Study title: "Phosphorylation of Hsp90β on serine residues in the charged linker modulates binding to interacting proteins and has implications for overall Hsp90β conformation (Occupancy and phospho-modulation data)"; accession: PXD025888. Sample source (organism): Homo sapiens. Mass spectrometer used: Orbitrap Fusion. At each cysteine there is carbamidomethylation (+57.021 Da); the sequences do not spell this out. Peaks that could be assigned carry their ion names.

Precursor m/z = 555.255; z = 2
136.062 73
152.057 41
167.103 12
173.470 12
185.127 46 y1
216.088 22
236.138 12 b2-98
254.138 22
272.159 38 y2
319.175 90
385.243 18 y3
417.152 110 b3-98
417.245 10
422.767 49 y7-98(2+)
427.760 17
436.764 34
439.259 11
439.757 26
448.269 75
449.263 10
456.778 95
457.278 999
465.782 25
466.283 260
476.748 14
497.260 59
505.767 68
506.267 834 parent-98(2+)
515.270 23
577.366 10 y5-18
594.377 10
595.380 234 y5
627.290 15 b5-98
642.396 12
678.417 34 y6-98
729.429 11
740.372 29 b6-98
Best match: S[Phospho]R[Label:13C(6)15N(4)]T[Phospho]PLISR[Label:13C(6)15N(4)]
Probability: 99%
Modified residues: phosphorylation on S1, a heavy SILAC label on R2, phosphorylation on T3 and a heavy SILAC label on R8
Chemical formula: C27[13C]12H74N6[15N]8O18P2
Calculated mass: 1108.4946 Da
Matched intensity: 41%
Bonds covered: 4 of 7
Source protein: Serine/arginine repetitive matrix protein 2 (SRRM2, Q9UQ35)
Stretches of unproven order: S1-T3, P4-L5